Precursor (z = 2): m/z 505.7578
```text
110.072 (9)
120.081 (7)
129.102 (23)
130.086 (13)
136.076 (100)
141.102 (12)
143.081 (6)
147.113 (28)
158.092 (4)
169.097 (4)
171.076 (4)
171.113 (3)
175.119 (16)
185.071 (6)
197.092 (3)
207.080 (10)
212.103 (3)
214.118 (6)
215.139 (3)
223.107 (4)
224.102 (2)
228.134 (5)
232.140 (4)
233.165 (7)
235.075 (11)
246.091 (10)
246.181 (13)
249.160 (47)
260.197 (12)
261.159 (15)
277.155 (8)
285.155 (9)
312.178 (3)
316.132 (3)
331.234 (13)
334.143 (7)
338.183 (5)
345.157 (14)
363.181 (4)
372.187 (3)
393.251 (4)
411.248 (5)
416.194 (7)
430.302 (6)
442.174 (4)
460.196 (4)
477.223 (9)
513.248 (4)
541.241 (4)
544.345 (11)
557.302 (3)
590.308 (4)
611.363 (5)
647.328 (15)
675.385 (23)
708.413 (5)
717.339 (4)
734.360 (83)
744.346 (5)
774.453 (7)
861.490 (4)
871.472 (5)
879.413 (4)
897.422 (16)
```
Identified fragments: Y immonium (136.076); y7 (734.360); a2 (249.160); y1 (175.119); y8 (897.422); y6 (647.328); int NM (246.091); y4 (477.223); int GLN (285.155); b2 (277.155); int GLNM (416.194); int LN (228.134); y3 (363.181); y5 (590.308); y4-NH3 (460.196); y8-H2O (879.413); y1-NH3 (158.092); y2 (232.140); y7-NH3 (717.339); int SGLN (372.187); int GL (171.113)
Possible peptides:
1. LYSGLNMGR [0.99]
Mods: none | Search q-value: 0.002 | Order not fixed by the main ion series: none

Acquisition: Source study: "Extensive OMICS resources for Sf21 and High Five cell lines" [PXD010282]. The study covers Spodoptera frugiperda and Trichoplusia ni. The sample: strain: Sf21; material: cells; extract: tryptic peptides, high pH reversed-phase prefractionated; method: MaxQuant Andromeda peak list, HCD FTMS. enzyme=trypsin. Fragments with a clear isotope pattern were recalculated as singly charged ions.